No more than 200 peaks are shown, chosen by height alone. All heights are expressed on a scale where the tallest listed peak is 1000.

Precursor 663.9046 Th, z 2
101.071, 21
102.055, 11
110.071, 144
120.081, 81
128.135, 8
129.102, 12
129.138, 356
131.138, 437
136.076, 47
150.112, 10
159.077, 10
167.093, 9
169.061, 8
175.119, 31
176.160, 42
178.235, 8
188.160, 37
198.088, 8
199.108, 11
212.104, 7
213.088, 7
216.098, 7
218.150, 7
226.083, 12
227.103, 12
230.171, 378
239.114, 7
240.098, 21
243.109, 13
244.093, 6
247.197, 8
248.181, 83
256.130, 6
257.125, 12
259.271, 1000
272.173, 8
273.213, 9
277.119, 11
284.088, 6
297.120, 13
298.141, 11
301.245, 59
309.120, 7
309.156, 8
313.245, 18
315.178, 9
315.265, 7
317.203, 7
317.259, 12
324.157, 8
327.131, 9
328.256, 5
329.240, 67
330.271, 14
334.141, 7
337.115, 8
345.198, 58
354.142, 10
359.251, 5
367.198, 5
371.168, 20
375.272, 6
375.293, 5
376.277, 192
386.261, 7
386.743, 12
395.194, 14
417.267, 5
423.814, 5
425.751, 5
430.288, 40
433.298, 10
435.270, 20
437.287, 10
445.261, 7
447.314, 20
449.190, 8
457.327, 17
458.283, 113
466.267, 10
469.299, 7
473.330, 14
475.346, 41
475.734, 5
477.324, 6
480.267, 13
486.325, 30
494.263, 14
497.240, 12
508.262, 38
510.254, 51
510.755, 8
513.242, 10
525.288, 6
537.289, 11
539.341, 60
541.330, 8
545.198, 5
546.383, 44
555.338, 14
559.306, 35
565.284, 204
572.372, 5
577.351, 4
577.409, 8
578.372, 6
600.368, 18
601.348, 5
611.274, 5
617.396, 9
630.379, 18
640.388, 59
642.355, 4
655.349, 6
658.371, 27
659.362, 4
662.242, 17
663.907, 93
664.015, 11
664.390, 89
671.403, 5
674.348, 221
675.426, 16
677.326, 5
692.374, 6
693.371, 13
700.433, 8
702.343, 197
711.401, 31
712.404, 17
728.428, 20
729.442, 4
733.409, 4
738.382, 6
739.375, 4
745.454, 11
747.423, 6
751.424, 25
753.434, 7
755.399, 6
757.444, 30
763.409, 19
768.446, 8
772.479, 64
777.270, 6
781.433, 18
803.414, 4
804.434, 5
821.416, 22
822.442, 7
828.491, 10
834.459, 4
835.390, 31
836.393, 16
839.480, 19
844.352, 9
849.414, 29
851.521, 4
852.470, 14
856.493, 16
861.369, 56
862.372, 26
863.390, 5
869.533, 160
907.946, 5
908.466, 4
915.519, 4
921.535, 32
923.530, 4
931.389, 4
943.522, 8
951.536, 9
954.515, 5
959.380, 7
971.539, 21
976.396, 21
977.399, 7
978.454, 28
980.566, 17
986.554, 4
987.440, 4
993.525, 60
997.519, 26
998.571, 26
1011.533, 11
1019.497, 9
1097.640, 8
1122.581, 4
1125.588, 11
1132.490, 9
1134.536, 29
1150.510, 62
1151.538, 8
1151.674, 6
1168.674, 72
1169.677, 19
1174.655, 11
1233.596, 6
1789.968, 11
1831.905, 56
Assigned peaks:
y_1 +K(tmt): 376.277
y_2 +V: 475.346
y_3 +A: 546.383
y_4 +E: 675.426
y_5 +P: 772.479
y_5²⁺: 386.743
y_6 +P: 869.533
y_6²⁺: 435.270
y_7 +E: 998.571
b_1 +(tmt)-V: 329.240
b_2 +E: 458.283
b_3 +P: 555.338
b_5 +PE: 781.433
b_6 +A: 852.470
b_7 +V: 951.536
y_1-NH3: 359.251
y_6-H2O: 851.521
y_7-H2O: 980.566
b_6-H2O: 834.459
a_1: 301.245
a_2: 430.288
a_5: 753.434
p²⁺: 663.907
imm E: 102.055
tag ion: 230.171
reporter ion: 128.135
reporter ion: 129.138
reporter ion: 131.138
Proposed sequence: (tmt)-VEPPEAVK(tmt)
Estimated probability: 99%
Other possibilities: none found
Modified residues: a TMT 6/10/11-plex tag on the N-terminus and a TMT 6/10/11-plex tag on K8; Matched intensity: 34%; Cleavages seen: 7 of 7; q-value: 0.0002; Species: Bacillus subtilis; Observed mass: 1325.795 Da

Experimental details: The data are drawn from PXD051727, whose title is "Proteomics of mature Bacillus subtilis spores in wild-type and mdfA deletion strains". This sample is of Bacillus subtilis PY79 origin. Sample details: strain: PY79; material: mature spores; extract: high pH reversed-phase peptide fraction; fraction: 2. The protease used was trypsin. MS instrument: Orbitrap Fusion.